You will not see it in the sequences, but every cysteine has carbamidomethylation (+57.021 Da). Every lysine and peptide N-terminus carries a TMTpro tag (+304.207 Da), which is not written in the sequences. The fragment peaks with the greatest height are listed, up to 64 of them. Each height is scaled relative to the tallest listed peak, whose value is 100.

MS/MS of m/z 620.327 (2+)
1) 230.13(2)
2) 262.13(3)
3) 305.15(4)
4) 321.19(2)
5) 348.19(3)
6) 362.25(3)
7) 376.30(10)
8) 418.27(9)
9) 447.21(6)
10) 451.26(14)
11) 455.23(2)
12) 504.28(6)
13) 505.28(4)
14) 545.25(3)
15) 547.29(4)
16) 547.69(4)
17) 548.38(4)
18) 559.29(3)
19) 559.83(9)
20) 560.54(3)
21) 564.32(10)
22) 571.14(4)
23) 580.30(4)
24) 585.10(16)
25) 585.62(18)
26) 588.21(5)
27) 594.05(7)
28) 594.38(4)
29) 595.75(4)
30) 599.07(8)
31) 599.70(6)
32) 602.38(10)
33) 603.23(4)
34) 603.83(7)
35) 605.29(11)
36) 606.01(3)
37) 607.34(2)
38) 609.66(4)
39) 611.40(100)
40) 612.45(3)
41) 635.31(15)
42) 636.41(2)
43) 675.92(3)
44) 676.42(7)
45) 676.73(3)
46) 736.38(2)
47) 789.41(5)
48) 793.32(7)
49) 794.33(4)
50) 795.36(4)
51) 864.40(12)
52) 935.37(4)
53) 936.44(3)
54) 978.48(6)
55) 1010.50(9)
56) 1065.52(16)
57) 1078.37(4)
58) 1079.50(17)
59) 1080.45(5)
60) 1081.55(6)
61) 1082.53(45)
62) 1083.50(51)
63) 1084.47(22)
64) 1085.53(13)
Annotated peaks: a1 (348.19) | b1 (376.30) | b2 (447.21) | y3 (451.26) | b3 (504.28) | y5 (605.29) | a4 (607.34) | p-H2O 2+ (611.40) | b4 (635.31) | b4 isotope (636.41) | y6 (736.38) | b6 (789.41) | y7 (793.32) | y7 isotope (794.33) | y8 (864.40) | b7 (936.44) | b8 (1065.52)
Candidates:
1. AAGMPGFER (high)
PTMs: only the fixed ones
Molecular formula: C48[13C]7H87N13[15N]2O15S
Calculated mass: 1238.6402 Da
Matched intensity: 37%
Bond coverage: 7 of 8
Residues the ladder does not order: P5-G6

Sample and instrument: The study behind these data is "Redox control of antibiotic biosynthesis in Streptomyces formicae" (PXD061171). The sample was prepared from Streptomyces formicae. Protein cleavage by trypsin. Spectra were acquired by CID fragmentation; the instrument was Orbitrap Eclipse. Fragment masses are of low resolution, good to about 0.5 m/z.